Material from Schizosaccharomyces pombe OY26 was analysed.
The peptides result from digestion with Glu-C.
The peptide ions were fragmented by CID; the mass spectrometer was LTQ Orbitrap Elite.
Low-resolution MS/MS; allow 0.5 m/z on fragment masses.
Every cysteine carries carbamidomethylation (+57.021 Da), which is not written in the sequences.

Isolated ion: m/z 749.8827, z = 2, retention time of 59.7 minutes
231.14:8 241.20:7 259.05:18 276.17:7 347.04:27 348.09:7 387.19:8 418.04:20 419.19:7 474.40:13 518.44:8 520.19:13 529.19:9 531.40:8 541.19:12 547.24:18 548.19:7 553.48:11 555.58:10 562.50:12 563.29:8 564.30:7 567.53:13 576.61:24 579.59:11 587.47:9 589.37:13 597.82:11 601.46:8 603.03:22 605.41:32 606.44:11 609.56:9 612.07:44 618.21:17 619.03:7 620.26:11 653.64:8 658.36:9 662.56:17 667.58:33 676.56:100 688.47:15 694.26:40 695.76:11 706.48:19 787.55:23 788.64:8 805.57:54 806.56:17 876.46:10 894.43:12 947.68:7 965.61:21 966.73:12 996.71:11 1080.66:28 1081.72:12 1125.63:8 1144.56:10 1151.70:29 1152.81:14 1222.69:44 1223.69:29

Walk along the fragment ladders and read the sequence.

The precursor sits at m/z 749.8827 with charge 2+, so the neutral mass is 1497.751 Da.

y series from the C-terminal end, starting value H2O + H+ (19.018):
y 419.19: +400.17 = a gap that this step does not resolve
y 694.26: +275.07 = a gap that could be C(+57.02) + D, or F + K/Q, or K/Q + M(+15.99)
y 894.43: +200.17 = a gap that could be A + E, or L/I + S, or T + V
y 1144.56: +250.13 = a gap that could be H + L/I, or S + Y
How far from the last y ion to MH+? 354.20 = a gap that this step does not resolve

The b-ion series, read from the N-terminus, with a start of 1.007 (one proton):
b 605.41: +604.40 = a gap that this step does not resolve
b 706.48: +101.07 = T
b 805.57: +99.09 = V
b 965.61: +160.04 = C(+57.02)
b 1080.66: +115.05 = D
b 1151.70: +71.04 = A
b 1222.69: +70.99 = A
From the last b ion up to MH+ less water: 258.06 = possibly E + E

Combined: [gap 354.20][gap 250.13]TVCDAA[gap 258.06]. These steps give only the mass of each gap.

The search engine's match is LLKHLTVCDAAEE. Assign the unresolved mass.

- LLK: calculated 354.263, observed 354.20
- HL: calculated 250.143, observed 250.13
- EE: calculated 258.085, observed 258.06
Its calculated mass is 1497.750 Da, and the precursor gives 1497.751.

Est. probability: 0.99
Peaks accounted for: y4+ (419.19); y6+ (694.26); y8+ (894.43); y10+ (1144.56); b5+ (605.41); b6+ (706.48); b7+ (805.57); b8+ (965.61); b9+ (1080.66); b10+ (1151.70); b11+ (1222.69); b11++ (612.07); b12++ (676.56); b4-H2O+ (474.40); b5-H2O+ (587.47); b6-H2O+ (688.47); b7-H2O+ (787.55); b8-H2O+ (947.68); b12-H2O++ (667.58); b5+ M+1 (606.44); b7-H2O+ M+1 (788.64); b7+ M+1 (806.56); b8+ M+1 (966.73); b9+ M+1 (1081.72); b10+ M+1 (1152.81); b11+ M+1 (1223.69)